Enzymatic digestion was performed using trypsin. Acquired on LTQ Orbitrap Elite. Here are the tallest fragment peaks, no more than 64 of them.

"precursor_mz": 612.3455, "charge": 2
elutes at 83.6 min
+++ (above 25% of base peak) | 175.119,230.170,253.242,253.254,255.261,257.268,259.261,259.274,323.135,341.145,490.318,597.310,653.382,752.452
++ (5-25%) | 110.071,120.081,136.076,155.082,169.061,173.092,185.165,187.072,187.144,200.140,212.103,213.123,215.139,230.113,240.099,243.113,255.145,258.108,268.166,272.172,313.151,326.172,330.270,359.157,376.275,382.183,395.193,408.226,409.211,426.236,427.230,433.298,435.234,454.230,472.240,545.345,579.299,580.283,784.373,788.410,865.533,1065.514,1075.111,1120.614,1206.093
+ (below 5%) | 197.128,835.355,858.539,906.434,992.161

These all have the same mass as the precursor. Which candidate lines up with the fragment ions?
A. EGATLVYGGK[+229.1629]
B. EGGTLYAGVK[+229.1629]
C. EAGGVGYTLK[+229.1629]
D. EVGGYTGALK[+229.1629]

Answer: A, EGATLVYGGK[+229.1629].

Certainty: very high
What each peak is:
y4: 653.382
y3: 490.318
tag ion: 230.170
y5: 752.452
b4-H2O: 341.145
immonium Y: 136.076
b2: 187.072
b3: 258.108
y2: 433.298
a3: 230.113
y1: 376.275
b2-H2O: 169.061
y6: 865.533
b5: 472.240
b4: 359.157
b3-H2O: 240.099
b5-H2O: 454.230